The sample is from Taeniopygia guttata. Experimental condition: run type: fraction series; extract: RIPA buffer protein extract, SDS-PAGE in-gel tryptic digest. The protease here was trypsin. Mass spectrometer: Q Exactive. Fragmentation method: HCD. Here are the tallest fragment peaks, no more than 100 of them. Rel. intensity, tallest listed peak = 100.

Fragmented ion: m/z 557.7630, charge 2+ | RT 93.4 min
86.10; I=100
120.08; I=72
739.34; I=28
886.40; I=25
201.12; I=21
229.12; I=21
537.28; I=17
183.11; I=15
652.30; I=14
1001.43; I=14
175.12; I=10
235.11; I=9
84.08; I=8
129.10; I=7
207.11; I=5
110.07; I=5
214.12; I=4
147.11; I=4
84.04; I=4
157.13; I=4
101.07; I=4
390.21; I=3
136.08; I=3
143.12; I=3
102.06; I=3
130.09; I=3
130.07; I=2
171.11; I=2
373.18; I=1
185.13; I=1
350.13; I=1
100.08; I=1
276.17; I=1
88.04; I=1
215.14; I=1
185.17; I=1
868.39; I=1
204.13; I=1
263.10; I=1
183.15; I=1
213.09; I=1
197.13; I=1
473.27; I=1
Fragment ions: y1 = 175.12; y2 = 276.17; y3 = 390.21; y4 = 537.28; y5 = 652.30; y6 = 739.34; y7 = 886.40; y8 = 1001.43; b2 = 229.12; y3-NH3 = 373.18; y7-H2O = 868.39; a2 = 201.12; internal FS-CO = 207.11; internal FS = 235.11; internal DF = 263.10; internal DFS = 350.13; immonium L/I = 86.10; immonium D = 88.04; immonium F = 120.08
Peptide candidates:
#1 LDFSDFNTR: 99%
Modifications: none; Error: +2.1 ppm; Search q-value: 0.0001; From protein: acylphosphatase (ACYP2, A0A674H7A0); Species: Taeniopygia guttata